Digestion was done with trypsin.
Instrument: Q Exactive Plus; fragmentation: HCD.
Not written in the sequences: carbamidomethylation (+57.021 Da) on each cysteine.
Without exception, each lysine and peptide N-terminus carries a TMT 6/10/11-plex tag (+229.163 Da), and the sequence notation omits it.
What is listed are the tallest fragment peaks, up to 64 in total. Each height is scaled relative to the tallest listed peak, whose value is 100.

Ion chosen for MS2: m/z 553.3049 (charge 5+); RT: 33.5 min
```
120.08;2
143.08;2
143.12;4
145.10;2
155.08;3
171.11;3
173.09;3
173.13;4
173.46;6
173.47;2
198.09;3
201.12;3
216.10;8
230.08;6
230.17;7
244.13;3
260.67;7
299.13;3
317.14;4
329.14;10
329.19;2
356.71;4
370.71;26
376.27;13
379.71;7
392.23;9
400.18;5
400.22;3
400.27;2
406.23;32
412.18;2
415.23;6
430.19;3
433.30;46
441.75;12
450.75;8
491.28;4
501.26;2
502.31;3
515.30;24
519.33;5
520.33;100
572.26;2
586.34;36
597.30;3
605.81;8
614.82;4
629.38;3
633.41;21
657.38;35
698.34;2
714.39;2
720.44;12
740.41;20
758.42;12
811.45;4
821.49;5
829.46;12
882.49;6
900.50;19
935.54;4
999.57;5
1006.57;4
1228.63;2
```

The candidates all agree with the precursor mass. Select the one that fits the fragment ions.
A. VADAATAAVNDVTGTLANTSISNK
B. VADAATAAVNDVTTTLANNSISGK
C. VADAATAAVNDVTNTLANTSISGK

Answer: C, VADAATAAVNDVTNTLANTSISGK. b and y ions that find a matching peak: 11 for A, 16 for B and 18 for C.

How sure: secure, 99%
Peaks accounted for: 376.27 y1; 433.30 y2; 520.33 y3; 260.67 y3^2; 633.41 y4; 720.44 y5; 821.49 y6; 935.54 y7; 1006.57 y8; 400.27 b2; 515.30 b3; 586.34 b4; 657.38 b5; 758.42 b6; 829.46 b7; 900.50 b8; 999.57 b9; 1228.63 b11; 502.31 y3-H2O; 740.41 b6-H2O; 811.45 b7-H2O; 629.38 a5; 143.08 int AA; 143.12 int AV-CO; 145.10 int AT-CO; 155.08 int AT-H2O; 171.11 int AV; 173.09 int AT; 173.13 int VT-CO; 198.09 int TN-H2O; 201.12 int VT; 216.10 int TN; 230.08 int ND; 244.13 int AAT; 299.13 int TNT-H2O; 317.14 int TNT; 329.14 int VND; 400.18 int AVND; 400.22 int NTLA; 430.19 int NDVT; 230.17 tag ion